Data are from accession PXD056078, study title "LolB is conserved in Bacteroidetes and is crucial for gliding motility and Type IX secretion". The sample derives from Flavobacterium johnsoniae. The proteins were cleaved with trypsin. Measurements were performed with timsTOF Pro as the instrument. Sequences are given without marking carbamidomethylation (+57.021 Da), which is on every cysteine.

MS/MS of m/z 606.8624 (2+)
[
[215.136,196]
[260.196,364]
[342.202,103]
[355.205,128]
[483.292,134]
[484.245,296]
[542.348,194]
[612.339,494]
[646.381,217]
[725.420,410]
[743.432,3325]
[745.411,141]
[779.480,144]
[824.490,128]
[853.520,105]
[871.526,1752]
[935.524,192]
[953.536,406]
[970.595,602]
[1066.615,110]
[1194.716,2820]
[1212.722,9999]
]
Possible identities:
* ELVKPSGLELK: 99%
PTMs: none
Mass error: -1.9 ppm
Matched intensity: 83%
Backbone bonds with an ion: 8 of 10
Source protein: Small ribosomal subunit protein uS5 (rpsE, A0A1J7BX65)
Residues: 8-18
Species: Flavobacterium johnsoniae
Specificity: one end was not made by the enzyme
Residues whose order the peaks leave open: S6-L8
Marked peaks:
260.196 y2
646.381 y6
743.432 y7
871.526 y8
970.595 y9
542.348 y10^2
342.202 b3
824.490 b8
953.536 b9
1066.615 b10
725.420 y7-H2O
853.520 y8-H2O
935.524 b9-H2O
215.136 a2
1212.722 precursor
484.245 int. PSGLE